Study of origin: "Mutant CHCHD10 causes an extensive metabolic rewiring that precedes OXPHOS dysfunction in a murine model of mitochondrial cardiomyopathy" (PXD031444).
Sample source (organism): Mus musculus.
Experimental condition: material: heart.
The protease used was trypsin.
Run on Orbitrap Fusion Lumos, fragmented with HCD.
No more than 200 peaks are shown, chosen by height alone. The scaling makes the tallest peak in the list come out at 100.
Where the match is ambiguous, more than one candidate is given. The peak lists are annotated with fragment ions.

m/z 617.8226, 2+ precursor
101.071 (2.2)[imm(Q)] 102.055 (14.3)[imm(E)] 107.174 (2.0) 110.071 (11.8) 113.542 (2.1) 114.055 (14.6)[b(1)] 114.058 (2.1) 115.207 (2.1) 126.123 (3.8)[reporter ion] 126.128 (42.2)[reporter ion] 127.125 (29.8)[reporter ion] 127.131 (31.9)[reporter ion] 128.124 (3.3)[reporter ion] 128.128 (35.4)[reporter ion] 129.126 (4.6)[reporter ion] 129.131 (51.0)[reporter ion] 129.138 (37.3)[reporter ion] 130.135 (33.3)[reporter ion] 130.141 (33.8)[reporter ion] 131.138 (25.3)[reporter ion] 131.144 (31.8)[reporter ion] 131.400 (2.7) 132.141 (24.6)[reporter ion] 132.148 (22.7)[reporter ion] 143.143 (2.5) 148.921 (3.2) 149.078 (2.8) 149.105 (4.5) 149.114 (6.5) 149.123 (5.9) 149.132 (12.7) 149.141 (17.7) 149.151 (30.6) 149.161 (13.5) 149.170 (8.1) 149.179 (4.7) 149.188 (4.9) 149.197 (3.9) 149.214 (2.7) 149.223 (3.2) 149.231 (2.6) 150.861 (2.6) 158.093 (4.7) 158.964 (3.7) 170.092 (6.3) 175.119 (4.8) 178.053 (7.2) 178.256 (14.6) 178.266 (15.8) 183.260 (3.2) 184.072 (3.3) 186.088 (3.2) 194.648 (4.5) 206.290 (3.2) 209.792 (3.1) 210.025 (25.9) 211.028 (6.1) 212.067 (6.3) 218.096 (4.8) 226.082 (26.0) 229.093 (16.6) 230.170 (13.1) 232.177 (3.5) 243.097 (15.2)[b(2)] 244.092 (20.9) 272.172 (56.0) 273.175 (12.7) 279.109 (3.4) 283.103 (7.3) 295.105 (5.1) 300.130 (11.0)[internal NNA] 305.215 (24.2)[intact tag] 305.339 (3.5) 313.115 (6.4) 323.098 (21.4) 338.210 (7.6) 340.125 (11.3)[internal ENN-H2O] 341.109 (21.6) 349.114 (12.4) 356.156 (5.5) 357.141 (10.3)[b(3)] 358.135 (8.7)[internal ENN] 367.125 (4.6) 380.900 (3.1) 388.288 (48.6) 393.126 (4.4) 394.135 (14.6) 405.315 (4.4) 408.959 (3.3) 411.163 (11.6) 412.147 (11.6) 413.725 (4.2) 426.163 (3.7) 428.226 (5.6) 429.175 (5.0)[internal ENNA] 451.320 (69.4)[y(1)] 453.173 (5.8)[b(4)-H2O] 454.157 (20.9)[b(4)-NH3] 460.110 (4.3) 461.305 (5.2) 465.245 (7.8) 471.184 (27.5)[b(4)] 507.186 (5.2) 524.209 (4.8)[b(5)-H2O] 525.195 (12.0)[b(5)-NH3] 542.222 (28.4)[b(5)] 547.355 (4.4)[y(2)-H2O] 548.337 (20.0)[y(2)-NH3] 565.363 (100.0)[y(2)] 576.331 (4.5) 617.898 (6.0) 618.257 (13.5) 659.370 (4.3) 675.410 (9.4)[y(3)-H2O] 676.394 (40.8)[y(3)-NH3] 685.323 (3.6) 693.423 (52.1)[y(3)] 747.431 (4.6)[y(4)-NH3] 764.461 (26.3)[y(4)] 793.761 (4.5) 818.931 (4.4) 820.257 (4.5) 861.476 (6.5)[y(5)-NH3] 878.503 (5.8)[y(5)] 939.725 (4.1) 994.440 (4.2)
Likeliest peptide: [+42.0106]-AENNAQNK[+304.2071]
Probability: 0.99
Calculated monoisotopic mass: 1233.6274 Da; Share of listed intensity explained: 57%; Cleavages seen: 7 of 7; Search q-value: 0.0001; Species: Mus musculus; Residues the ladder does not order: none